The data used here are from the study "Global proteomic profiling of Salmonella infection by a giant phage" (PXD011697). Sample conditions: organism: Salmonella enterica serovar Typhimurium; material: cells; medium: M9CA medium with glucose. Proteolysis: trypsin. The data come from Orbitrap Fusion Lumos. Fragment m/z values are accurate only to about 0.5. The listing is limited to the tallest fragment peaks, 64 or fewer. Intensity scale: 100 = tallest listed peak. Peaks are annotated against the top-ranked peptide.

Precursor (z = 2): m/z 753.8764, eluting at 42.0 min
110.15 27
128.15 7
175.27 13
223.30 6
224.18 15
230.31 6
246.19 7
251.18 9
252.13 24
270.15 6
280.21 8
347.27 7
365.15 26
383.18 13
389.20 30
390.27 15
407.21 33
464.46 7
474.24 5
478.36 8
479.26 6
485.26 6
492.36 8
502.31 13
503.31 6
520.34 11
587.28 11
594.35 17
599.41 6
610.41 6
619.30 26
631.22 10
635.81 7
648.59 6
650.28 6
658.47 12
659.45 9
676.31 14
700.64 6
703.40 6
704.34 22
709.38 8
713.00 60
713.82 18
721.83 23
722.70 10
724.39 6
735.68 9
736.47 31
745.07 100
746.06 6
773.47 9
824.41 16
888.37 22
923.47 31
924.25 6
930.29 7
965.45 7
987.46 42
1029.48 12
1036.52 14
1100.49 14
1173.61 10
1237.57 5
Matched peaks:
m/z 110.15: imm. H
m/z 128.15: a1
m/z 175.27: y1
m/z 246.19: y2
m/z 252.13: b2-18
m/z 270.15: b2
m/z 365.15: y3-18
m/z 383.18: y3
m/z 389.20: b3-18
m/z 407.21: b3
m/z 485.26: y8-18^2
m/z 492.36: a4
m/z 502.31: b4-18
m/z 520.34: b4
m/z 610.41: y10-18^2
m/z 619.30: b5
m/z 676.31: y11^2
m/z 745.07: precursor-18^2
m/z 773.47: y6
m/z 888.37: y7
m/z 987.46: y8
m/z 1100.49: y9
m/z 1237.57: y10
Best candidate: (+42.01)-LNHLVDDKM(+15.99)HAR 75%
Observed mass: 1505.738 Da